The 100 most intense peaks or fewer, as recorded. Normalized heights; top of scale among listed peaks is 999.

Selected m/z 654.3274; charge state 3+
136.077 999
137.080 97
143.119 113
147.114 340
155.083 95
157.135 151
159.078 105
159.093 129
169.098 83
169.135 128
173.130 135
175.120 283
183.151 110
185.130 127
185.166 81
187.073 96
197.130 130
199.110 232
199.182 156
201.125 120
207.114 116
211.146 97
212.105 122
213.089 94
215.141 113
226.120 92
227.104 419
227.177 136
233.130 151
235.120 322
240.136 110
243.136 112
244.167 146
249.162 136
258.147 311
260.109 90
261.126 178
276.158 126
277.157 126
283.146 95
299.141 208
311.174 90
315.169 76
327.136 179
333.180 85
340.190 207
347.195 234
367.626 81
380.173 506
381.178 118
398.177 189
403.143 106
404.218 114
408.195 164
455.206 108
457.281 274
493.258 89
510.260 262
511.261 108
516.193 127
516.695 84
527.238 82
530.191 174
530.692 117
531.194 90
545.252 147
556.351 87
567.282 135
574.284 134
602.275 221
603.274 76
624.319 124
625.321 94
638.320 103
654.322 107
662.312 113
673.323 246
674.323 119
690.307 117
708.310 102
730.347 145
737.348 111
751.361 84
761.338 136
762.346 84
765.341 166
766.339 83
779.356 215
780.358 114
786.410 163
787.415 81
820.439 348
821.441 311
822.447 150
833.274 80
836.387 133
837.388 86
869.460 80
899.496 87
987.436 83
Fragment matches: y1 +K 147.114, y2 +E 276.158, y3 +A 347.195, y4 +Y 510.260, y5 +Y 673.323, y6 +L 786.410, y7 +L 899.496, b2 +HP 235.120, b4 +YF 545.252, b5 +Y 708.310, b6 +A 779.356, y2-18 258.147, b3-18 380.173, b4-18 527.238, b5-18 690.307, b6-18 761.338, a6 751.361, p^3 654.322, internal YYA 398.177, internal PYF 408.195, internal LYYA 511.261, Imm-Y 136.077, Imm-Y isotope 137.080, b3-18 isotope 381.178, y5 isotope 674.323, b6-18 isotope 762.346, b6 isotope 780.358, y6 isotope 787.415
Candidate: HPYFYAPE(cam)LLYYAEK
Assignment confidence: tentative
Runners-up: nothing close
Observed mass: 1959.960 Da

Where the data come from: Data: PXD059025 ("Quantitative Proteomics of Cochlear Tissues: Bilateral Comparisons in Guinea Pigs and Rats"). The study covers Rattus norvegicus and Cavia porcellus. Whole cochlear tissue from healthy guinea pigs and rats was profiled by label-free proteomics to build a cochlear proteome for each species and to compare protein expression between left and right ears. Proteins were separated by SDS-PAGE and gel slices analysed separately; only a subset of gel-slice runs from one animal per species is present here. Recorded for this sample: run type: fraction series; material: cochlea (whole tissue); health: healthy; extract: SDS-PAGE in-gel trypsin digest; fraction: gel slice 4. Digestion: trypsin. The instrument was Q Exactive, and the fragmentation method was HCD.